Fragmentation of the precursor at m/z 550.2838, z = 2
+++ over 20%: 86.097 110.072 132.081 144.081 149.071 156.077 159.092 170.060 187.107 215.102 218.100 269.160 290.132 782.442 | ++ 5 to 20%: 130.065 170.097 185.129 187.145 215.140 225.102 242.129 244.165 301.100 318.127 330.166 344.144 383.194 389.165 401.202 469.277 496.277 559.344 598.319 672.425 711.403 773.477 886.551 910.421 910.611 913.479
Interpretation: WMALESILH
Confidence in the match: 99%
PTMs: none
Elemental formula: C51H78N12O13S
Error: -0.1 ppm
Cleavages seen: 7 of 8
Protein's organism: Homo sapiens
Measured neutral mass: 1098.553 Da
Order taken from the database: S6-I7
Ions assigned:
y(1): 156.077
Imm-W: 159.092
Imm-L/I: 86.097
a(2): 290.132
y(2): 269.160
Imm-H: 110.072
y(7): 782.442
b(2): 318.127
y(6): 711.403
y(8): 913.479
y(4): 469.277
int(AL): 185.129
int(ALES): 401.202
b(3): 389.165
int(LES): 330.166
y(5): 598.319

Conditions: Sample source (organism): Homo sapiens. Sample conditions: material: cells; genotype: wild type EGFR; extract: EGFR immunoprecipitate; method: AP-MS, Q Exactive. Dissociation method: HCD.